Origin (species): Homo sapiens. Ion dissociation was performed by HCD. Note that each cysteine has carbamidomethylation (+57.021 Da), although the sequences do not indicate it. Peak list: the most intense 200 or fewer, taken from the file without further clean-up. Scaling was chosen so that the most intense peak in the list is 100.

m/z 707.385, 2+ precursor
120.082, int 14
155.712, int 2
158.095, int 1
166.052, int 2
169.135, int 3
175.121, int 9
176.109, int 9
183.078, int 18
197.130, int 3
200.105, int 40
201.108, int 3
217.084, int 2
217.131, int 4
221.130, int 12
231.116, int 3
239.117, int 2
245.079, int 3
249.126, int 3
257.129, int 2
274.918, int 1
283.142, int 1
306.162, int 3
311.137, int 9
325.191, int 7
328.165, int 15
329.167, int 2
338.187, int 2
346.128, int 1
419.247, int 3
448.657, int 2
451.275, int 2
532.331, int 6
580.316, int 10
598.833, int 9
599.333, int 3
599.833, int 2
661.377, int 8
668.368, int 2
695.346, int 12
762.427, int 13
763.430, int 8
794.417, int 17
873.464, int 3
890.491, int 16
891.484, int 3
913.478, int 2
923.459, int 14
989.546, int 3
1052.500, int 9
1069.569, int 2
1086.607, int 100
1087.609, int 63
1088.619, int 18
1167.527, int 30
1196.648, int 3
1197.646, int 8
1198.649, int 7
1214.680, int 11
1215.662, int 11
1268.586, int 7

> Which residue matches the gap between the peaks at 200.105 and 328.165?
The gap comes to 128.060. The residue that fits is glutamine (Q), residue mass 128.059.

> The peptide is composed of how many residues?
Residues: 12.

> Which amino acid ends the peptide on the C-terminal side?
R, that is, arginine.

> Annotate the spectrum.
175.121 [y(1)] | 306.162 [y(2)] | 419.247 [y(3)] | 532.331 [y(4)] | 661.377 [y(5)] | 762.427 [y(6)] | 890.491 [y(7)] | 989.546 [y(8)] | 1086.607 [y(9)] | 1214.680 [y(10)] | 200.105 [b(2)] | 328.165 [b(3)] | 158.095 [y(1)-NH3] | 873.464 [y(7)-NH3] | 1069.569 [y(9)-NH3] | 1196.648 [y(10)-H2O] | 1197.646 [y(10)-NH3] | 598.833 [y(10)-H2O++] | 183.078 [b(2)-NH3] | 311.137 [b(3)-NH3] | 169.135 [internal PV-CO] | 197.130 [internal PV] | 257.129 [internal QQ] | 325.191 [internal QPV] | 668.368 [internal PVQTEL] | 201.108 [b(2) iso1] | 329.167 [b(3) iso1] | 599.333 [y(10)-H2O++ iso1] | 599.833 [y(10)-H2O++ iso2] | 763.430 [y(6) iso1] | 1087.609 [y(9) iso1] | 1088.619 [y(9) iso2] | 1198.649 [y(10)-NH3 iso1]

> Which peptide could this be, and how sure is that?
AQQPVQTELLMR - firm

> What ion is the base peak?
You are looking at y(9) at m/z 1086.607, which corresponds to the last 9 residues (PVQTELLMR), charge 1+.